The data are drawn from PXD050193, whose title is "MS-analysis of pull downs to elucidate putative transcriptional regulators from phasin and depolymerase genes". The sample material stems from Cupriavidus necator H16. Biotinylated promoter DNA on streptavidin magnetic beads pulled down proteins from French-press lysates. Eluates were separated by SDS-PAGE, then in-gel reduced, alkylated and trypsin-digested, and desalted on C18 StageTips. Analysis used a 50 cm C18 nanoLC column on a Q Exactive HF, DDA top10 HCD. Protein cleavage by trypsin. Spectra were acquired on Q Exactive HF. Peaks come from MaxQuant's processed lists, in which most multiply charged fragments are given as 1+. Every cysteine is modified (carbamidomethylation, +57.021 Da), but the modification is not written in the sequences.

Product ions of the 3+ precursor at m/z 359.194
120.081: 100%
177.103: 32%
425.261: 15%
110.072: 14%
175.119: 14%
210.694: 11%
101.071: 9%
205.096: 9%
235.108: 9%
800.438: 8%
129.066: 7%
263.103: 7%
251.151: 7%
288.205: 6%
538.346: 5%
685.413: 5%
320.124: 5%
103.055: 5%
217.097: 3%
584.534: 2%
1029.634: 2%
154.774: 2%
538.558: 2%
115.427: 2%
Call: AGFDFLHLR
ID confidence: 99%
Molecular formula: C51H74N14O12 | Intensity explained: 90% | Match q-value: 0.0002 | Source protein: Poly(A) polymerase I (pcnB, Q0K765) | Protein positions: 410-418 | Organism: Cupriavidus necator | Stretches of unproven order: A1-G2
Assigned peaks: a2 at 101.071, H immonium at 110.072, F immonium at 120.081, b2 at 129.066, y1 at 175.119, GF-CO internal at 177.103, GF internal at 205.096, FD-CO internal at 235.108, LH internal at 251.151, FD internal at 263.103, y2 at 288.205, GFD internal at 320.124, y3 at 425.261, y4 at 538.346, y5 at 685.413, y6 at 800.438